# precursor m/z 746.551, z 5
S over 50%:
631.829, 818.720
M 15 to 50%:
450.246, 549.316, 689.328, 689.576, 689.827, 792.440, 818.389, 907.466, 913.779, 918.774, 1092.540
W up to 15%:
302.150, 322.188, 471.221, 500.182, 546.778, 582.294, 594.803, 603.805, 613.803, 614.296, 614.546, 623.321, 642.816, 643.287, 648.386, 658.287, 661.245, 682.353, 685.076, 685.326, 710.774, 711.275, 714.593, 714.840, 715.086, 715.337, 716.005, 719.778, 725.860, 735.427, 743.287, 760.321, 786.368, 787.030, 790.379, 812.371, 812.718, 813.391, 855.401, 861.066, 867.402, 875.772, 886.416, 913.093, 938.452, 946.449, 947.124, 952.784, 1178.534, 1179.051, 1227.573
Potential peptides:
#1 SNENSEVITPGFPPN(+0.98)HDQGEQYEHNRVHKPDR (confidence 20%)
#2 SNENSEVITPGFPPNHDQGEQ(+0.98)YEHNRVHKPDR (confidence 15%)
#3 SNENSEVITPGFPPNHDQ(+0.98)GEQYEHNRVHKPDR (confidence 10%)
#4 SNENSEVITPGFPPNHDQGEQYEHN(+0.98)RVHKPDR (confidence 10%)
Measured neutral mass: 3727.719 Da
Assigned peaks, taking the likeliest candidate:
* 1179.051 = y19++
* 786.368 = y19+++
* 1227.573 = y20++
* 818.720 = y20+++
* 952.784 = y24+++
* 661.245 = b6
* 760.321 = b7
* 938.452 = y15-NH3++
* 743.287 = b7-NH3

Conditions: Sampled organism(s): Homo sapiens. Enzyme: trypsin. Fragmentation was done with HCD.